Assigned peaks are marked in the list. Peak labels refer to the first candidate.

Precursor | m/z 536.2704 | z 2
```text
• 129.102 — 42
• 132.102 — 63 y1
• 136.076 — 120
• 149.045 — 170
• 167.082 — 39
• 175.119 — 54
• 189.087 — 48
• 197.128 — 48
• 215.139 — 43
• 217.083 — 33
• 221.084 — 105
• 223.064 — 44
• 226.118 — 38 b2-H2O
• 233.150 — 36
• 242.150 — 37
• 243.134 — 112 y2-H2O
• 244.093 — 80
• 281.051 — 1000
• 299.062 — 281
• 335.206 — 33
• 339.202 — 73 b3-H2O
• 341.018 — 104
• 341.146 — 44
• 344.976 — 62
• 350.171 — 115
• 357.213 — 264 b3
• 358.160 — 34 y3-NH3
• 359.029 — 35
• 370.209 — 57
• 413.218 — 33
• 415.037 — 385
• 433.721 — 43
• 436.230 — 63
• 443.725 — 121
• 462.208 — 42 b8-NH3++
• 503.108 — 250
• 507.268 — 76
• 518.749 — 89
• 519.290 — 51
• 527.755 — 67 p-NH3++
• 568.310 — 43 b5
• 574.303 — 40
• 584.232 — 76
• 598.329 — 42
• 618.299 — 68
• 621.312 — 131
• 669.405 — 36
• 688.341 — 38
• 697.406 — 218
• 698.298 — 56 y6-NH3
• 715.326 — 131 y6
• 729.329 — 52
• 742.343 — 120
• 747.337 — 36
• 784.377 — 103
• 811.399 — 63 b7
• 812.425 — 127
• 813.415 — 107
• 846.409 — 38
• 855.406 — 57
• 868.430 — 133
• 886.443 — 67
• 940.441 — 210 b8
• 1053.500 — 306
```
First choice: KDIPNENEL
Posterior probability: 0.95
Runners-up: n/a
Mods: none
Calculated monoisotopic mass: 1070.5244 Da
Intensity explained: 18%
Backbone bonds with an ion: 4 of 8
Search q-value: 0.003
Source protein: AP-2 complex subunit beta (AP2B1, P63010)
Residues: 842-850
Protein's organism: Homo sapiens
Order taken from the database: K1-I3, P4-N5, E6-N7

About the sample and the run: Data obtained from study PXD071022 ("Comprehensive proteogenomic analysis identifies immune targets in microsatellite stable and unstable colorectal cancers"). Sample origin: Homo sapiens. Which protease was used? None; the peptides were measured undigested. The instrument used was Orbitrap Ascend.